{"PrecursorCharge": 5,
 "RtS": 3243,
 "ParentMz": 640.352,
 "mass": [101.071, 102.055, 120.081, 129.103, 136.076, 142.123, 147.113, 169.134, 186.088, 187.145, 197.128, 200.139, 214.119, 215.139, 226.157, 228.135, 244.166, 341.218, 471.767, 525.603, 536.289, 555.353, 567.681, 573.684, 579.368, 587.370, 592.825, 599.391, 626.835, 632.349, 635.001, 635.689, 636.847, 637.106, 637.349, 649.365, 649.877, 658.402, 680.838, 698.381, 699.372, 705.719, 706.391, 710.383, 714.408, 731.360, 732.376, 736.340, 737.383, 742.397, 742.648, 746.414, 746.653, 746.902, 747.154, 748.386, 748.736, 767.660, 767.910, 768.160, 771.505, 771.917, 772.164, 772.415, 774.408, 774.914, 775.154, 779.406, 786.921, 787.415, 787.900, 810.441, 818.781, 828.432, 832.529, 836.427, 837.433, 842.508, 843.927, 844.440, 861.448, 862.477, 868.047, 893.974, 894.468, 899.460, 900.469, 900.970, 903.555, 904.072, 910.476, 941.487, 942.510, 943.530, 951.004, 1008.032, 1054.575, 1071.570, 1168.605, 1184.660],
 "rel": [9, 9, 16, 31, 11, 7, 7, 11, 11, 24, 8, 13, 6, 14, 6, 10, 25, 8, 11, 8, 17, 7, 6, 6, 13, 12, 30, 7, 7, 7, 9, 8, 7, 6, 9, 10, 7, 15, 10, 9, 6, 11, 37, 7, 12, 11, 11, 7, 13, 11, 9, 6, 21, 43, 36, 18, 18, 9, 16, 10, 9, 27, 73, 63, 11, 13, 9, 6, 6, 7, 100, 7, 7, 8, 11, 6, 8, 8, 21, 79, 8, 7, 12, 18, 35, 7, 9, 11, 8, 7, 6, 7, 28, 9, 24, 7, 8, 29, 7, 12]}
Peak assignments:
101.071,Imm-Q
102.055,Imm-E
120.081,Imm-F
129.103,y1-H2O
147.113,y1
187.145,a2
197.128,b2-H2O
215.139,b2
226.157,y2-H2O
244.166,y2
341.218,internal NLL
471.767,y8^2
525.603,b14^3
536.289,y9^2
592.825,y10^2
599.391,y5
632.349,y17^3
649.365,y11^2
706.391,y12^2
714.408,y6
746.414,b6
787.900,b14^2
844.440,b15^2
861.448,b7
893.974,b16^2
894.468,b16^2 iso1
942.510,y8
951.004,b17^2
1071.570,y9
1184.660,y10
Proposed sequence: LTFRLDDSAQRGVDLVNLLEDIDKNLPK, probability 99%
Elemental formula: C140H233N39O46; Theoretical neutral mass: 3196.7092 Da; Share of listed intensity explained: 42%; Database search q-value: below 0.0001; Protein match: Ribosome-binding factor A (rbfA, B2UQQ2); Protein's organism: Akkermansia muciniphila; Order not fixed by the main ion series: L1-T2, F3-D6, S8-R11, G12-D14, D21-I22, K24-L26

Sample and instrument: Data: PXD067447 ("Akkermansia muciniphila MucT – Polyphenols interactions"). Taxon: Akkermansia muciniphila ATCC BAA-835. Digestion was done with trypsin. Precursors were fragmented using HCD; instrument: Orbitrap Exploris 480.